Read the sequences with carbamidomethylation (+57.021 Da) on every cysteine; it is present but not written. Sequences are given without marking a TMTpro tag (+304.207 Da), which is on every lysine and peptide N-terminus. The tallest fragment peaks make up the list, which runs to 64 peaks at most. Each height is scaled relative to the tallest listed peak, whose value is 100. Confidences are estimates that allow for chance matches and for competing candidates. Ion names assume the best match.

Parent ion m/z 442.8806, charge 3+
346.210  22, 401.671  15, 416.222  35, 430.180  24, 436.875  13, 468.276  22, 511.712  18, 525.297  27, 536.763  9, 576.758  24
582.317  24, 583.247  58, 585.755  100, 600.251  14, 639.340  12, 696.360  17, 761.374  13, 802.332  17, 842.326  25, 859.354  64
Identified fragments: 802.332: y7 | 401.671: y7^2 | 859.354: y8 +G | 430.180: y8^2 | 468.276: b1 +Y | 525.297: b2 +G | 582.317: b3 +G | 639.340: b4 +G | 696.360: b5 +G | 576.758: b8^2 +Y(+79.97)GR | 842.326: y8-17 | 436.875: parent-18^3
What it could be:
#1 YGGGGY(+79.97)GRR (confident)
Modified residues: phosphorylation on Y6; Theoretical neutral mass: 1325.6202 Da; Precursor error: -0.2 ppm; Explained intensity: 51%; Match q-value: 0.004; From protein: Serine/arginine-rich splicing factor 2 (SRSF2, Q01130); Protein's organism: Homo sapiens; Neutral mass: 1325.620 Da; Stretches of unproven order: Y6-R8

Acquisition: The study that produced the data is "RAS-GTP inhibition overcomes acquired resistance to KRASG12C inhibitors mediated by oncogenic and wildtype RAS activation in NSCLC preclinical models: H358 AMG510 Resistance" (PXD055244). This sample is of Homo sapiens origin. Experimental condition: strain: NCI-H358; material: cells; mixed: parental and AMG510-resistant cells, untreated or AMG510-treated, 3 replicates each. Protein cleavage by trypsin. Source instrument: Q Exactive.